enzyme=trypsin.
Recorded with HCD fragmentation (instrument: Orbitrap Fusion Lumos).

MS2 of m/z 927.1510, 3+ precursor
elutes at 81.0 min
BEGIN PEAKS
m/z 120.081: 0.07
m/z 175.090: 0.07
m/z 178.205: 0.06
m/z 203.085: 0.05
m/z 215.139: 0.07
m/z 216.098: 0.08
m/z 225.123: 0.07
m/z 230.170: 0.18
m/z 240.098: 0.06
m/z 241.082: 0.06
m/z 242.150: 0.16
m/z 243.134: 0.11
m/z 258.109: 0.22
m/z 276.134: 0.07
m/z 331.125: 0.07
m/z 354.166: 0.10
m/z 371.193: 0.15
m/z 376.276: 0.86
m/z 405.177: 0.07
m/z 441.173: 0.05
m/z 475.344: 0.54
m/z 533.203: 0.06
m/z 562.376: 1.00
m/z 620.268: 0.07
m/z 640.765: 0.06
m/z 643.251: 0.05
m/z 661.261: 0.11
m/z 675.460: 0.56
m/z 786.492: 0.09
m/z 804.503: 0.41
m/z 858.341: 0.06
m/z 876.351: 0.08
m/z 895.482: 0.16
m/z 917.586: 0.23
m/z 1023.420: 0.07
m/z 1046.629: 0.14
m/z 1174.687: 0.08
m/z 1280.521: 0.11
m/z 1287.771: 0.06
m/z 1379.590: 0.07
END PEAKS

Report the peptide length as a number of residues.
Number of residues: 23.

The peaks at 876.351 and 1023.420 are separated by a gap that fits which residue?
Observed 147.069, residue mass 147.068, matched to phenylalanine (F).

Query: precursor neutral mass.
By the relation M = (m/z − 1.00728) × 3, M is 2778.431 Da.

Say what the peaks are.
{"120.081": "Imm-F", "175.090": "a2", "203.085": "b2", "215.139": "internal-EL-28", "216.098": "internal-SQ", "225.123": "internal-EL-18", "230.170": "tag ion", "240.098": "internal-QE-18", "242.150": "internal-LQ", "243.134": "internal-EL", "258.109": "internal-QE", "276.134": "internal-QF", "331.125": "internal-SQD", "371.193": "internal-LQE", "376.276": "y1", "405.177": "internal-FQE", "475.344": "y2", "533.203": "b5", "562.376": "y3", "643.251": "b7-18", "661.261": "b7", "675.460": "y4", "786.492": "y5-18", "804.503": "y5", "858.341": "b9-18", "876.351": "b9", "917.586": "y6", "1023.420": "b10", "1046.629": "y7", "1174.687": "y8", "1280.521": "b12", "1287.771": "y9", "1379.590": "b13"}

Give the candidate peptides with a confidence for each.
AMSQDGASQFQEVILQELELSVK[TMT6plex]
Reliability: high

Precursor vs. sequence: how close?
From the calculated m/z, 927.1510, an error of 0.0 ppm follows.

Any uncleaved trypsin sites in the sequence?
Zero.